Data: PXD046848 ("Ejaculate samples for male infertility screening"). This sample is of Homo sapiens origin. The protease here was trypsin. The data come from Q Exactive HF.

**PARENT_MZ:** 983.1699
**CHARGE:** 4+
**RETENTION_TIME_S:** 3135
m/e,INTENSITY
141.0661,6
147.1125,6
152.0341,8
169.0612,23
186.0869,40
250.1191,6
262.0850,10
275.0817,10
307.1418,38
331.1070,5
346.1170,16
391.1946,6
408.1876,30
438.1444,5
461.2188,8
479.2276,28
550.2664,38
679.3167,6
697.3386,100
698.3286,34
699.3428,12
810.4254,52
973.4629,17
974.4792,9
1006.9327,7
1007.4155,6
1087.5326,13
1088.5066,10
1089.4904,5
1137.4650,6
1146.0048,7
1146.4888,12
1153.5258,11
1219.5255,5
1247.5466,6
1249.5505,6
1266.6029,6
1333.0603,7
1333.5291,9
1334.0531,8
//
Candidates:
1. GQC[Carbamidomethyl]STWGAGHFSTFDHHVYDFSGTC[Carbamidomethyl]NYIFAATC[Carbamidomethyl]K (confidence 90%)
PTMs: carbamidomethylation on C3, carbamidomethylation on C25 and carbamidomethylation on C33
Error: +1.2 ppm
Intensity explained: 77%
Backbone bonds with an ion: 15 of 33
Species: Homo sapiens
Residues whose order the peaks leave open: G1-Q2, S4-D15, H16-V18, Y19-F21, S22-T24
Fragment ions: 147.1125 is y1, 169.0612 is b2-17, 186.0869 is b2, 262.0850 is internal TC[Carbamidomethyl], 275.0817 is internal C[Carbamidomethyl]N, 307.1418 is y2, 346.1170 is b3, 391.1946 is internal NYI, 408.1876 is y3, 438.1444 is internal C[Carbamidomethyl]NY, 461.2188 is y4-18, 479.2276 is y4, 550.2664 is y5, 679.3167 is y6-18, 697.3386 is y6, 810.4254 is y7, 973.4629 is y8, 1006.9327 is b18^2, 1087.5326 is y9, 1137.4650 is b20-17^2, 1146.0048 is y19^2, 1219.5255 is b21^2, 1247.5466 is y10, 1333.0603 is b24-18^2, 1333.5291 is b24-17^2